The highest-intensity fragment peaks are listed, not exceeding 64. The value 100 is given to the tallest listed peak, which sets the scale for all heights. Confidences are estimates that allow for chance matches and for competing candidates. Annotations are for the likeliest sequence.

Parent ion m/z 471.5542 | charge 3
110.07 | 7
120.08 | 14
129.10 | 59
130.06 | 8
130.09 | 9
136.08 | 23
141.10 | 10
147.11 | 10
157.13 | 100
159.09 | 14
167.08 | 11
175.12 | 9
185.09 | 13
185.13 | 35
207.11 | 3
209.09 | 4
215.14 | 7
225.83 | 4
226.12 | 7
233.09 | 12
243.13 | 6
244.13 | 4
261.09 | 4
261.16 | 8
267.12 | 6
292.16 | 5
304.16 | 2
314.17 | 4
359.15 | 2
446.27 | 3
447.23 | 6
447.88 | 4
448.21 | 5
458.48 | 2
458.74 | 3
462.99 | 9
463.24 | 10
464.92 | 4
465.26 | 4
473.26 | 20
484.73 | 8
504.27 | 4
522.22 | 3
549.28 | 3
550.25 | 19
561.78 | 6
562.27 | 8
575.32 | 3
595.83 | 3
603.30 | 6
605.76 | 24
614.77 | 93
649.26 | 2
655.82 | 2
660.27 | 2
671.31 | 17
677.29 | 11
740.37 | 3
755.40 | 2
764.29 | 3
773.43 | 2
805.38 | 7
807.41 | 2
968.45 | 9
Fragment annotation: y1-H2O 129.10, y1-NH3 130.09, immonium Y 136.08, y1 147.11, a2 157.13, immonium W 159.09, b2 185.13, LE-CO internal 215.14, EM-CO internal 233.09, LE internal 243.13, y2-NH3 244.13, EM internal 261.09, y2 261.16, YK internal 292.16, b3 314.17, KDD internal 359.15, y3 447.23, y10 3+ 447.88, y10 3+ isotope 448.21, y7 2+ 484.73, YKDD internal 522.22, y8 2+ 550.25, y9-H2O 2+ 605.76, y9 2+ 614.77, y5-NH3 660.27, y10 2+ 671.31, y5 677.29, y6 805.38, y7 968.45
Possible peptides:
* ALEMYKDDWNK, 99%
Mods: none | Molecular formula: C63H93N15O20S | Precursor error: -2.4 ppm | Share of listed intensity explained: 71% | Backbone bonds with an ion: 9 of 10 | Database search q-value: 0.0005 | Measured neutral mass: 1411.641 Da | Stretches of unproven order: none

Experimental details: Organism: Homo sapiens. The sample: strain: Expi293F; material: purified recombinant PBAF complex bound to acetylated nucleosome; treatment: DSS cross-linking with ADP-BeF3. Protease: trypsin. The instrument was Q Exactive, and the fragmentation method was HCD.